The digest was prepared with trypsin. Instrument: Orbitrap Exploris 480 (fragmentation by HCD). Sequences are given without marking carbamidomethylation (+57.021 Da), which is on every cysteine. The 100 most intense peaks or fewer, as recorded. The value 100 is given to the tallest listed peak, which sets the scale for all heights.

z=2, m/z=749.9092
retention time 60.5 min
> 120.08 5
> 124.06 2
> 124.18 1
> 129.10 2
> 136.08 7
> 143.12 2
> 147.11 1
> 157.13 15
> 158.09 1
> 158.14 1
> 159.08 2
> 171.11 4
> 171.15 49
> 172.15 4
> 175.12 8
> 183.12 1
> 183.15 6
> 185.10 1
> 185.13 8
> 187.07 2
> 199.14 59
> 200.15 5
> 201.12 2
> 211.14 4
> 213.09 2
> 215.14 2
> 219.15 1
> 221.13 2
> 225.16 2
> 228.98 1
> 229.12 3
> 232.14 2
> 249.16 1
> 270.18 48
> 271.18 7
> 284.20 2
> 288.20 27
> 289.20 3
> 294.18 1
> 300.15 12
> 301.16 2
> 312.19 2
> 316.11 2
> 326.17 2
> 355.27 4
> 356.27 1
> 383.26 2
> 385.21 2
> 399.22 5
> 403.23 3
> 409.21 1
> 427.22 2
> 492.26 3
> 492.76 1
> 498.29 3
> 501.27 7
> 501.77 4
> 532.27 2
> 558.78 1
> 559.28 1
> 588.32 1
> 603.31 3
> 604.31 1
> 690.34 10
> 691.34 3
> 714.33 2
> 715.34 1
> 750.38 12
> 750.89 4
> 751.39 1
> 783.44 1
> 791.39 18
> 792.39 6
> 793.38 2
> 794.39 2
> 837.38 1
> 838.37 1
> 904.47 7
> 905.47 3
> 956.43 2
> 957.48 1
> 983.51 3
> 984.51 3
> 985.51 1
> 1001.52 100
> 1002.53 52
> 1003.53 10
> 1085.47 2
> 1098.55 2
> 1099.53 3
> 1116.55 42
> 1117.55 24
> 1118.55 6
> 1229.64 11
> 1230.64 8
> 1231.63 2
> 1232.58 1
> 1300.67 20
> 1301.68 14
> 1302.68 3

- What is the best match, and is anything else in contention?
  VVAIDPLTSAEDLR, near certain

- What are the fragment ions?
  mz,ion
1001.52,y9
199.14,b2
1002.53,y9 isotope
171.15,a2
270.18,b3
1116.55,y10
288.20,y2
1117.55,y10 isotope
1300.67,y12
791.39,y7
157.13,internal AI-CO
1301.68,y12 isotope
300.15,internal AID
1229.64,y11
690.34,y6
1003.53,y9 2nd isotope
1230.64,y11 isotope
185.13,internal AI
175.12,y1
501.27,y9 2+
904.47,y8
271.18,b3 isotope
792.39,y7 isotope
183.15,internal PL-CO
1118.55,y10 2nd isotope
200.15,b2 isotope
399.22,internal VAID
355.27,a4
171.11,internal VA
172.15,a2 isotope
211.14,internal PL
501.77,y9 2+ isotope
691.34,y6 isotope
603.31,y5
289.20,y2 isotope
1302.68,y12 2nd isotope
229.12,internal ID
984.51,y9-H2O isotope
983.51,y9-H2O
498.29,b5
905.47,y8 isotope
403.23,y3
492.26,y9-H2O 2+
1099.53,y10-NH3
201.12,internal ID-CO
284.20,internal VAI
143.12,internal VA-CO
1098.55,y10-H2O
213.09,internal DP
326.17,internal IDP
312.19,internal PLT
383.26,b4
301.16,internal AID isotope
1231.63,y11 2nd isotope
316.11,internal AED
215.14,internal LT
532.27,y4
427.22,internal DPLT
159.08,internal SA
492.76,y9-H2O 2+ isotope
558.78,y10 2+
294.18,internal PLT-H2O
158.14,internal AI-CO isotope
985.51,y9-H2O 2nd isotope
158.09,y1-NH3
356.27,a4 isotope
604.31,y5 isotope
559.28,y10 2+ isotope

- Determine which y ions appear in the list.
  y1, y2, y3, y4, y5, y6, y7, y8, y9, y10, y11 and y12.

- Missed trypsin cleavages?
  Zero.

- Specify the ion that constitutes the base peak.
  For m/z 1001.52, the assignment is y9: the last 9 residues (PLTSAEDLR), charge 1+.

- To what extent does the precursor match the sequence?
  The calculated m/z is 749.9092, so the error is 0.0 ppm.